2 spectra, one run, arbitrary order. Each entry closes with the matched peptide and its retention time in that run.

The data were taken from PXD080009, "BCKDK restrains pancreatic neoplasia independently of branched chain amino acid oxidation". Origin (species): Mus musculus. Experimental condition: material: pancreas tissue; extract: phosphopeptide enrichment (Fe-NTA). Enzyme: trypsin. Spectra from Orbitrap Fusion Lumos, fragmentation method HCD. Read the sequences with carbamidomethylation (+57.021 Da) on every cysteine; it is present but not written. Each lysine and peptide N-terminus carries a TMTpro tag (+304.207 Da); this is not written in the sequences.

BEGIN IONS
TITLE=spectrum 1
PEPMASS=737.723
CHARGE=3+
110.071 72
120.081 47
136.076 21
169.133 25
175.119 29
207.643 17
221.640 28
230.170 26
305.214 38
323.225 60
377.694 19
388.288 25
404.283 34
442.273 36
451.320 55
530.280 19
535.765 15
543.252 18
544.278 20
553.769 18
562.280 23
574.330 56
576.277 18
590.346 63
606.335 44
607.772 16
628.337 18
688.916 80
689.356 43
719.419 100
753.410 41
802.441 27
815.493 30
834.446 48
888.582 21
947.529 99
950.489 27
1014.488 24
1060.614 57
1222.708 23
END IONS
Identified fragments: 110.07 immonium H, 120.08 immonium F, 136.08 immonium Y, 175.12 y(1), 305.21 cleaved tag, 404.28 b(1), 576.28 b(7)++, 590.35 b(3), 606.34 y(6), 689.36 b(9)++, 719.42 y(7), 753.41 b(4), 834.45 y(8), 947.53 y(9), 950.49 b(6)-CH4SO, 1014.49 b(6), 1060.61 y(10)
Possible identities: {"VADYM[Oxidation]NHLIDIGVAGFR": "very strong, 99%"}
RT: 128.1 min

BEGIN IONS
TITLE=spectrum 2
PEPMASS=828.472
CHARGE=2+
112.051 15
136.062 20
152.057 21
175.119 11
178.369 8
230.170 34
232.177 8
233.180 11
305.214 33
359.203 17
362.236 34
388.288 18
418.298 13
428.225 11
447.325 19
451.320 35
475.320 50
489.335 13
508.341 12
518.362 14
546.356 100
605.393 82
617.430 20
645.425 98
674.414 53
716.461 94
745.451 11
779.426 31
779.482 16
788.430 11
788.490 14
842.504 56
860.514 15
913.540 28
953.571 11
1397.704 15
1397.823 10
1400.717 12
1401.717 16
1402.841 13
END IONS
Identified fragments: 305.21 cleaved tag, 362.24 b(1), 447.33 a(2), 451.32 y(1), 475.32 b(2), 508.34 y(2), 518.36 a(3), 546.36 b(3), 605.39 y(3), 617.43 a(4), 645.43 b(4), 674.41 y(4)-H3PO4, 716.46 b(5), 745.45 y(5)-H3PO4, 779.48 precursor-H3PO4++, 842.50 y(6)-H3PO4, 913.54 y(7)-H3PO4, 953.57 b(8)-H3PO4
Possible identities: {"GLAVAPAS[Phospho]PGK": "very strong, 99%"}
RT: 79.1 min